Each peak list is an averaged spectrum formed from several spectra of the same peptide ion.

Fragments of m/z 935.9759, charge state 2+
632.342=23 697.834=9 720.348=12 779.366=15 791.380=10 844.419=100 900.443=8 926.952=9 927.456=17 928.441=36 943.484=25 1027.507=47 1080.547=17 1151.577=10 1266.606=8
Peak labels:
632.342: y5
697.834: y12(2+)
720.348: b6
779.366: y13(2+)
791.380: b7
844.419: y7
900.443: a8
926.952: parent-H2O(2+)
927.456: parent-NH3(2+)
928.441: b8
943.484: y8
1027.507: b9
1080.547: y9
1151.577: y10
1266.606: y11
Potential peptides: {"VTLYQDAHVPDNFVPR": "high, 99%"}
Explained intensity: 100%
Protein's organism: Zea mays
Order taken from the database: V1-L3, P10-D11, N12-R16

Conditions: Sample: Zea mays. Method used for fragmentation: CID.